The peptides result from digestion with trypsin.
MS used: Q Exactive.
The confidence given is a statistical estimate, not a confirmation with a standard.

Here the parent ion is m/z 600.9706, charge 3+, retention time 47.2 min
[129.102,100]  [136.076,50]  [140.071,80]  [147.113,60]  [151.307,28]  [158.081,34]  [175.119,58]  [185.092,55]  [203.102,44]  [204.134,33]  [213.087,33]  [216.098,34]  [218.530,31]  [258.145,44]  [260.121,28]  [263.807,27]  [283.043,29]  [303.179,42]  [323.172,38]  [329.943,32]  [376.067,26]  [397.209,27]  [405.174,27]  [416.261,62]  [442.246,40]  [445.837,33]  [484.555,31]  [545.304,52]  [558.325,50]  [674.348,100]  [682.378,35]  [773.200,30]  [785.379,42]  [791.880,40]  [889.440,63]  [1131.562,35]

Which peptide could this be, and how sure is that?
ETPDKVELSQEELQR (confident, 99%)

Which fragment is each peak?
y1 175.119; y2 303.179; y3 416.261; y4 545.304; y5 674.348; y7 889.440; y9 1131.562; y6-NH3 785.379; b2-H2O 213.087; a2 203.102; int PDKVEL 682.378

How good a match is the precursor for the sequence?
That is an error of -0.1 ppm, since the calculated m/z is 600.9707.